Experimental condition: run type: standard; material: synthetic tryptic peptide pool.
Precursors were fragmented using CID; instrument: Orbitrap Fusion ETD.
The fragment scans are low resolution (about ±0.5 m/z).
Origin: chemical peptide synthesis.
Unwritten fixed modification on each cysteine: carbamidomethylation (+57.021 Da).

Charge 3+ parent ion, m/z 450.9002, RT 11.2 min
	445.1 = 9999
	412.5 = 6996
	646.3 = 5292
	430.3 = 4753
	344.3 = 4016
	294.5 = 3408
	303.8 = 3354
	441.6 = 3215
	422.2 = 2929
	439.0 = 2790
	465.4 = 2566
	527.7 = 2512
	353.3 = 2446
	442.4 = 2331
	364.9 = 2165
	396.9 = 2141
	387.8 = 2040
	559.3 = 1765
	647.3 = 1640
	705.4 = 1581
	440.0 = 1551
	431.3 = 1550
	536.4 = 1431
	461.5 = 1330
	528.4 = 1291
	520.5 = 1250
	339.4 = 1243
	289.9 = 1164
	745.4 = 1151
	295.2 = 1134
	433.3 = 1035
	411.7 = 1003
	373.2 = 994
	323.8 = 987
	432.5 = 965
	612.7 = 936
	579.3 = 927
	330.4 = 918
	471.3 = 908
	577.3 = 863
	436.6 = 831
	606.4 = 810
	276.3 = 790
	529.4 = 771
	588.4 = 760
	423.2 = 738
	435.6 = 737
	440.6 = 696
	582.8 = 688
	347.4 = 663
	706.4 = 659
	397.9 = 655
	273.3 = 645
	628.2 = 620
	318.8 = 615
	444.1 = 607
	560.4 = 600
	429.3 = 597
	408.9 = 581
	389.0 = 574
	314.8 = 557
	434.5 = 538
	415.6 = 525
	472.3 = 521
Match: RHQPSVSEGTPR
Confidence in the match: secure, 99%
Close rivals: n/a
Mods: none | Precursor mass error: -0.9 ppm | Bond coverage: 6 of 11 | Neutral mass: 1349.679 Da
Explained peaks: 303.8 b5(2+), 323.8 y6(2+), 344.3 b6-H2O(2+), 353.3 b6(2+), 373.2 y3, 396.9 b7(2+), 422.2 b3, 423.2 b3 13C, 430.3 y4, 431.3 y4 13C, 445.1 prec-H2O(3+), 461.5 b8(2+), 465.4 y9(2+), 559.3 y5, 560.4 y5 13C, 588.4 b5-H2O, 606.4 b5, 646.3 y6, 647.3 y6 13C, 705.4 b6, 706.4 b6 13C, 745.4 y7